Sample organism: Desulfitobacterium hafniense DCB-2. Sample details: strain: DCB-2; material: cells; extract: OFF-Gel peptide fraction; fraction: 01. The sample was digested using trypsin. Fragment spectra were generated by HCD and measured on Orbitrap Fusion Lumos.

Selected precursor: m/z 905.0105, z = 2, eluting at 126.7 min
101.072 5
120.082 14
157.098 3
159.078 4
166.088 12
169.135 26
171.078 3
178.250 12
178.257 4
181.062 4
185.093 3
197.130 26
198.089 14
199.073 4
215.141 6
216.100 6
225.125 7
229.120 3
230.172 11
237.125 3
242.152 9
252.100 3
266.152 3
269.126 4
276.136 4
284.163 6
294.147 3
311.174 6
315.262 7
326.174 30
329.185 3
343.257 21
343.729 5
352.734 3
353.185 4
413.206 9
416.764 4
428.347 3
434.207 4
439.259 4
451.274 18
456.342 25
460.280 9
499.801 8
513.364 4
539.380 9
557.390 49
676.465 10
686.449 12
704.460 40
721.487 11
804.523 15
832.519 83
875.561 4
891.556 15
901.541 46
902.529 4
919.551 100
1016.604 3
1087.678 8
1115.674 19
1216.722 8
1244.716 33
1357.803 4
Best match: (tmt)-LLTFQSPVELQSAF (99%)
Modified residues: a TMT 6/10/11-plex tag on the N-terminus
Calculated mass: 1807.9923 Da
Error: +7.8 ppm
Share of listed intensity explained: 87%
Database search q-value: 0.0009
Taxon: Desulfitobacterium hafniense
Precursor neutral mass: 1808.006 Da
Cleavage: one end was not made by the enzyme
Order taken from the database: Q11-S12
Assignments:
101.072 5 immonium Q
120.082 14 immonium F
157.098 3 int. SP-CO
159.078 4 int. SA
166.088 12 y1
169.135 26 int. PV-CO
171.078 3 unassigned
178.250 12 unassigned
178.257 4 unassigned
181.062 4 unassigned
185.093 3 int. SP
197.130 26 int. PV
198.089 14 int. QS-H2O
199.073 4 unassigned
215.141 6 int. LT
216.100 6 int. QS
225.125 7 unassigned
229.120 3 int. VE
230.172 11 whole tag
237.125 3 y2
242.152 9 int. LQ
252.100 3 unassigned
266.152 3 int. SPV-H2O
269.126 4 unassigned
276.136 4 int. FQ
284.163 6 int. SPV
294.147 3 unassigned
311.174 6 int. LQS-H2O
315.262 7 a1
326.174 30 int. PVE
329.185 3 int. LQS
343.257 21 b1
343.729 5 unassigned
352.734 3 unassigned
353.185 4 unassigned
413.206 9 int. SPVE
416.764 4 unassigned
428.347 3 a2
434.207 4 y4-H2O
439.259 4 int. PVEL
451.274 18 unassigned
456.342 25 b2
460.280 9 unassigned
499.801 8 unassigned
513.364 4 unassigned
539.380 9 b3-H2O
557.390 49 b3
676.465 10 a4
686.449 12 b4-H2O
704.460 40 b4
721.487 11 unassigned
804.523 15 a5
832.519 83 b5
875.561 4 unassigned
891.556 15 a6
901.541 46 b6-H2O
902.529 4 b6-NH3
919.551 100 b6
1016.604 3 b7
1087.678 8 a8
1115.674 19 b8
1216.722 8 a9
1244.716 33 b9
1357.803 4 b10